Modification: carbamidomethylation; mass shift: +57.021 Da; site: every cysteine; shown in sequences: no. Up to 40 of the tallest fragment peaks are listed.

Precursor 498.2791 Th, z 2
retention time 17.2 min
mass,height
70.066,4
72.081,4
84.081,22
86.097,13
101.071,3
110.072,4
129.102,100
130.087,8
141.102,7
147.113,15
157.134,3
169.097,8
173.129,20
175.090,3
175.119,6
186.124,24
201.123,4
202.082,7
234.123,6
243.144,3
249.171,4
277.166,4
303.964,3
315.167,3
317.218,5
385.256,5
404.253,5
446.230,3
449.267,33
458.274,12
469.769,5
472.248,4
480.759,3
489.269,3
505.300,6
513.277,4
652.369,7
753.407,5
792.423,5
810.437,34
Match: GKGTFTSGLK
Confidence: almost certain, 99%
Other candidates: none close
Modifications: none
Molecular formula: C44H74N12O14
Monoisotopic mass: 994.5447 Da
Mass error: -1.1 ppm
Explained intensity: 64%
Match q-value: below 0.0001
Protein match: Succinate--CoA ligase [ADP-forming] subunit beta, mitochondrial (Sucla2, Q9Z2I9)
Residues: 107-116
Protein's organism: Mus musculus
Measured neutral mass: 994.544 Da
Residues the ladder does not order: G8-L9
Fragment ions: 147.113 is y1 | 317.218 is y3 | 404.253 is y4 | 505.300 is y5 | 652.369 is y6 | 753.407 is y7 | 810.437 is y8 | 469.769 is y9^2 | 186.124 is b2 | 243.144 is b3 | 129.102 is y1-18 | 130.087 is y1-17 | 792.423 is y8-18 | 169.097 is b2-17 | 489.269 is precursor-18^2 | 84.081 is K-17 immonium | 86.097 is L/I immonium

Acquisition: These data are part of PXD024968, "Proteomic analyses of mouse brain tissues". The sample analysed here came from Mus musculus. The peptides result from digestion with trypsin. Mass spectrometer Q Exactive HF, fragmentation HCD.